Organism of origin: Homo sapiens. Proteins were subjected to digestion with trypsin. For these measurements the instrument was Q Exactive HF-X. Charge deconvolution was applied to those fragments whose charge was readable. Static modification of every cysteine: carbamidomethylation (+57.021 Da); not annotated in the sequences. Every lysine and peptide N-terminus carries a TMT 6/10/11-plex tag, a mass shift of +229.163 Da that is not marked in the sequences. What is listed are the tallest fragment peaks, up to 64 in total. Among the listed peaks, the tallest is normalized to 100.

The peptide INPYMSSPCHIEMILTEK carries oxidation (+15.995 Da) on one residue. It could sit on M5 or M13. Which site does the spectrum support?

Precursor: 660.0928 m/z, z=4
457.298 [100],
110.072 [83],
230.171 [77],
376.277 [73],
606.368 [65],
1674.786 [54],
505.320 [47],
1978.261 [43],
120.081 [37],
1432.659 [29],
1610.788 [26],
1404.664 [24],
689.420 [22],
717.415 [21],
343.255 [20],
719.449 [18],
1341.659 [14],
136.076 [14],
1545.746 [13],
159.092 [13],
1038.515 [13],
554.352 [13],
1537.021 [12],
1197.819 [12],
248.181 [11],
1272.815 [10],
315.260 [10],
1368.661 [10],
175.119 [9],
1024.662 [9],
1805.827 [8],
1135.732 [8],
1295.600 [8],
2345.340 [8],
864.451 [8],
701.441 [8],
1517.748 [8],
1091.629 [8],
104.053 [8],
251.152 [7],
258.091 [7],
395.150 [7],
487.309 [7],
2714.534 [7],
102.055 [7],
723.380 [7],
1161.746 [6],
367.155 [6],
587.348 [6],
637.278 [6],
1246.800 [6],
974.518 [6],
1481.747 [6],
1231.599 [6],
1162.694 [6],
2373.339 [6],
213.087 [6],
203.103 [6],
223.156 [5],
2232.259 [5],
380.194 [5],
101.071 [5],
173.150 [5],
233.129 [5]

Putting the modification on M5 matches b10 at 1432.659, b11 at 1545.746 and b12 at 1674.786; putting it on M13 does not. The answer is M5, corresponding to INPYM(ox)SSPCHIEMILTEK.

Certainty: near certain
Assignments: E immonium (102.055), M immonium (104.053), H immonium (110.072), Y immonium (136.076), int. HI-CO (223.156), tag ion (230.171), int. HI (251.152), int. PC (258.091), a1 (315.260), b1 (343.255), y1 (376.277), int. HIE (380.194), int. PCH (395.150), b2 (457.298), y2-H2O (487.309), y2 (505.320), b3 (554.352), y3 (606.368), int. PCHIE (637.278), a4 (689.420), y4-H2O (701.441), b4 (717.415), y4 (719.449), b5 (864.451), b7-CH4SO (974.518), b7 (1038.515), b9-CH4SO (1231.599), b9 (1295.600), b10-CH4SO (1368.661), a10 (1404.664), b10 (1432.659), b11-CH4SO (1481.747), a11 (1517.748), b11 (1545.746), b12-CH4SO (1610.788), b12 (1674.786), b13 (1805.827)